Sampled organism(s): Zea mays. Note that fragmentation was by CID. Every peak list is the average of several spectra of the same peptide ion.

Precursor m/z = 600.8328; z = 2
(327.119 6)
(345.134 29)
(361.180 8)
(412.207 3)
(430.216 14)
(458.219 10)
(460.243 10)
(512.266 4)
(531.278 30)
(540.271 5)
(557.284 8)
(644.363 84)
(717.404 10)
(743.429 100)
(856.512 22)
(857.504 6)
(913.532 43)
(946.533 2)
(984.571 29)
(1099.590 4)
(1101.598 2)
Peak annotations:
361.180: y3 +ADR
460.243: y4 +V
531.278: y5 +A
644.363: y6 +L
743.429: y7 +V
856.512: y8 +I
913.532: y9 +G
984.571: y10 +A
1099.590: y11 +D
345.134: b4
458.219: b5 +I
557.284: b6 +V
327.119: b4-18
430.216: a5
857.504: y8+i
Likeliest peptide: TDAGIVLAVADR
ID confidence: high, 99%
Chemical formula: C51H89N15O18; Monoisotopic mass: 1199.6510 Da; Intensity explained: 94%; Bond coverage: 9 of 11